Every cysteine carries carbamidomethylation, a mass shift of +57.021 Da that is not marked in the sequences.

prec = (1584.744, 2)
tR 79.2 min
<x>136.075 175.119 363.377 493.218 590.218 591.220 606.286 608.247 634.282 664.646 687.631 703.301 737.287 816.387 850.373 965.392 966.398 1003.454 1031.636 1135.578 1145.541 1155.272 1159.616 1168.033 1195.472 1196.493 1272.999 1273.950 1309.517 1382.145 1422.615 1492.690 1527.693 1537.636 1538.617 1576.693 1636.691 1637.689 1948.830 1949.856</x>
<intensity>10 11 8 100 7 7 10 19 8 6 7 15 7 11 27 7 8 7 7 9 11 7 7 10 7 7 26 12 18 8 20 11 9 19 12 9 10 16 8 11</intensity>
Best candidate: DAGYGGLSLSIEGPSKVDINTEDLEDGTCR
Reliability: 0.90
Modified residues: only the fixed ones
Formula: C131H210N36O53S
Matched intensity: 68%
Protein: Filamin-A (FLNA, P21333)
Position in protein: 2074-2103
Taxon: Homo sapiens
Matched peaks:
m/z 136.075: imm(Y)
m/z 175.119: y(1)
m/z 493.218: y(4)
m/z 591.220: y(5)-NH3
m/z 606.286: a(7)
m/z 608.247: y(5)
m/z 634.282: b(7)
m/z 703.301: b(8)-H2O
m/z 737.287: y(6)
m/z 816.387: b(9)-H2O
m/z 850.373: y(7)
m/z 965.392: y(8)
m/z 966.398: y(8) isotope
m/z 1003.454: y(18)++
m/z 1145.541: b(12)-H2O
m/z 1168.033: y(21)++
m/z 1195.472: y(10)
m/z 1309.517: y(11)
m/z 1422.615: y(12)
m/z 1537.636: y(13)
m/z 1636.691: y(14)
m/z 1637.689: y(14) isotope

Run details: The sample is from Homo sapiens. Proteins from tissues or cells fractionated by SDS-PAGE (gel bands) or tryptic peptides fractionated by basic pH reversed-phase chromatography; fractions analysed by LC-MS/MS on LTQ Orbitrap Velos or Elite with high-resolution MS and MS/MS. The sample: clinical group: histologically normal; time: adult; material: gallbladder; extract: basic reversed-phase peptide fractionation; method: basic reversed-phase fractionation, LTQ Orbitrap Elite; fraction: 07. The protein sample was treated with trypsin for digestion. Fragmented using HCD.